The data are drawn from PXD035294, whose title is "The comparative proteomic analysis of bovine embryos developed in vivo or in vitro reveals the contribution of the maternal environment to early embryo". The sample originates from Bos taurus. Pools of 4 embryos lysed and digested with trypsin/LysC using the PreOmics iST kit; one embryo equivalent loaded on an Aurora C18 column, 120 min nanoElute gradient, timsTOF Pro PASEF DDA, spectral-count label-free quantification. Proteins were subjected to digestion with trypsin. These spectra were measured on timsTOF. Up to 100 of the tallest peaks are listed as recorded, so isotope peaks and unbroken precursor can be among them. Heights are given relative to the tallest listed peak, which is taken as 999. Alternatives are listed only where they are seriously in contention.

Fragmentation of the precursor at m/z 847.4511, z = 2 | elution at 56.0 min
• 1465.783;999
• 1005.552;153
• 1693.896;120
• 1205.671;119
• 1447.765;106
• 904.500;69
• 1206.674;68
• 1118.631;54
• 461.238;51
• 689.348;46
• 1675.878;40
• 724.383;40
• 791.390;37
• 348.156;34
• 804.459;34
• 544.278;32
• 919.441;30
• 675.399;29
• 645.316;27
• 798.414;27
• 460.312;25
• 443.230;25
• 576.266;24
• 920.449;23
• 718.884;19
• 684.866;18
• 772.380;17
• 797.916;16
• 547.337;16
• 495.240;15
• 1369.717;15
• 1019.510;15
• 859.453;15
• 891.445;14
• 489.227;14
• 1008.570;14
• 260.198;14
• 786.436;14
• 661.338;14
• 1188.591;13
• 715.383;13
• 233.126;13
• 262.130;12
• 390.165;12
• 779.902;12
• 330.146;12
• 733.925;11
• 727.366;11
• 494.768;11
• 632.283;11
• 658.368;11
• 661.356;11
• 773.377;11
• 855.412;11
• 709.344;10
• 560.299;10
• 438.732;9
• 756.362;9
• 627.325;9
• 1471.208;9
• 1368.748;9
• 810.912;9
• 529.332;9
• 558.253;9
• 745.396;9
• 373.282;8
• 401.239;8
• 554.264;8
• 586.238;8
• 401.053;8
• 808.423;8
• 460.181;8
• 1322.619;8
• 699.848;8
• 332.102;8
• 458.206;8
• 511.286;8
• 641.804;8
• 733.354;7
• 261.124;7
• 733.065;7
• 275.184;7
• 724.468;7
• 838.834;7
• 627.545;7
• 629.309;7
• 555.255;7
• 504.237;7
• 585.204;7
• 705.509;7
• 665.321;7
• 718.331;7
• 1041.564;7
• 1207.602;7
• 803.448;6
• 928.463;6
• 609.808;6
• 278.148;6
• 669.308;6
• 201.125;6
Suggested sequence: VEPYSLTTQQSSLIK
Probability correct: 99%
Lower-ranked matches: none
Precursor mass error: -3.4 ppm
Share of listed intensity explained: 75%
Cleavages seen: 13 of 14
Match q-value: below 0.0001
From protein: E3 ubiquitin-protein ligase UHRF1 (UHRF1, A7E320)
Position in protein: 671-685
Species: Bos taurus
Precursor neutral mass: 1692.888 Da
Residues whose order the peaks leave open: I14-K15
Fragment assignments: y13 1465.78, y9 1005.55, prec 1693.90, y11 1205.67, y13-H2O 1447.77, y8 904.50, y11 13C 1206.67, y10 1118.63, a4 461.24, b6 689.35, y13-H2O 2+ 724.38, internal-PYS 348.16, y6 675.40, y14 2+ 13C 798.41, y4 460.31, b5 576.27, y12 2+ 684.87, b7-H2O 772.38, y14 2+ 797.92, y5 547.34, b9 1019.51, b8 891.45, b4 489.23, y2 260.20, y7-NH3 786.44, internal-PY-CO 233.13, internal-EPY 390.17, internal-PYS-H2O 330.15, y9-NH3 2+ 494.77, y6-NH3 658.37, a6 661.36, b7-H2O 13C 773.38, y12 1368.75, y5-H2O 529.33, b5-H2O 558.25, y3 373.28, internal-SSLI 401.24, internal-PY 261.12, y7 803.45, a2 201.13